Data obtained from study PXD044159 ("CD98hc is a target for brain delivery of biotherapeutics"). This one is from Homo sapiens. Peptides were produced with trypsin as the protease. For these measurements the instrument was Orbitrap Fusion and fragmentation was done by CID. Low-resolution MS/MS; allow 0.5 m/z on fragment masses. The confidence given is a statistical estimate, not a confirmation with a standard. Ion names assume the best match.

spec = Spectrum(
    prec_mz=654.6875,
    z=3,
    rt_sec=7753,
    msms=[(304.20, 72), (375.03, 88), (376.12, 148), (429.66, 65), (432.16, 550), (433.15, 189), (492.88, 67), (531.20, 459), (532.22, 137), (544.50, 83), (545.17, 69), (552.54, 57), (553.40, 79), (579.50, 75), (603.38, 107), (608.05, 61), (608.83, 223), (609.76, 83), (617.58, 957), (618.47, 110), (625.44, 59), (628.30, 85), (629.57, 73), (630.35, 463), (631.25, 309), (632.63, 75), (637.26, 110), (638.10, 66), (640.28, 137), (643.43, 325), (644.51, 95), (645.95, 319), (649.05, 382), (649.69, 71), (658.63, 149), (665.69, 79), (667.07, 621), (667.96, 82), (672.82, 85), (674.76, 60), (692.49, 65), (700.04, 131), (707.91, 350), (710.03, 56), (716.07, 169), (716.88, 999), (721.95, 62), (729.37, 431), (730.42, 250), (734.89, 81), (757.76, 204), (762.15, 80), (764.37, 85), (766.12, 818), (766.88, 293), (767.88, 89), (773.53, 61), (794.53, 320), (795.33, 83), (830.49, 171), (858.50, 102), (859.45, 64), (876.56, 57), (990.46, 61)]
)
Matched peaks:
304.20  y2
375.03  y3
429.66  y8 2+
432.16  y4
433.15  y4 13C
531.20  y5
532.22  y5 13C
603.38  b3
617.58  b9 2+
630.35  y6
637.26  y12 2+
649.05  precursor-H2O 3+
667.07  b10 2+
716.88  b11 2+
729.37  y7
730.42  y7 13C
766.12  b12 2+
794.53  b13 2+
858.50  y8 or b6-H2O
876.56  b6
990.46  b7
Sequences that fit:
1) [+229.1629]-LLFSADNNEVVVGAER [0.99]
Mods: a TMT 6/10/11-plex tag on the N-terminus
Calculated mass: 1961.0421 Da
Precursor error: -0.7 ppm
Matched intensity: 58%
Bond coverage: 11 of 15
From protein: Delta-sarcoglycan (SGCD, Q92629)
Organism: Homo sapiens